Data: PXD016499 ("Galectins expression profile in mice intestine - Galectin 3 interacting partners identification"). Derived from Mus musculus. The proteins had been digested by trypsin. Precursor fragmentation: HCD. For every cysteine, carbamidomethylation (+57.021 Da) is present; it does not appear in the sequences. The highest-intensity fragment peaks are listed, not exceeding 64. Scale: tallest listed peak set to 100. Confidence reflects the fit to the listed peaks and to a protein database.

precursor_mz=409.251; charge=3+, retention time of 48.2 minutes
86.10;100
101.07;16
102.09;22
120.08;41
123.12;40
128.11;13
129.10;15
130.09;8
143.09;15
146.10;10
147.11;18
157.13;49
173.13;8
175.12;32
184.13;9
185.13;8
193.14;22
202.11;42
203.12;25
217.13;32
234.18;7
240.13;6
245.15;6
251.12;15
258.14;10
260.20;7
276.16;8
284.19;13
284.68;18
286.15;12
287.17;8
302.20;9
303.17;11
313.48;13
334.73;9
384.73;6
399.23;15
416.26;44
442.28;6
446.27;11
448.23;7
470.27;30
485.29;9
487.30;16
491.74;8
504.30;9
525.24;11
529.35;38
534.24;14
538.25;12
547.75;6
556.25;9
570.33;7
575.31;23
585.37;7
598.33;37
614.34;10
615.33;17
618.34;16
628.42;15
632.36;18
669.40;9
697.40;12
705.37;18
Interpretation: RELAQVLLQR - 0.99
Chemical formula: C53H96N18O15; Monoisotopic mass: 1224.7303 Da; Backbone bonds with an ion: 8 of 9; Neutral mass: 1224.731 Da
Assignments: 86.10 immonium L/I, 101.07 immonium Q, 175.12 y1, 286.15 b2, 303.17 y2, 399.23 b3, 416.26 y3, 442.28 a4, 470.27 b4, 529.35 y4, 570.33 a5, 598.33 b5, 628.42 y5, 669.40 a6, 697.40 b6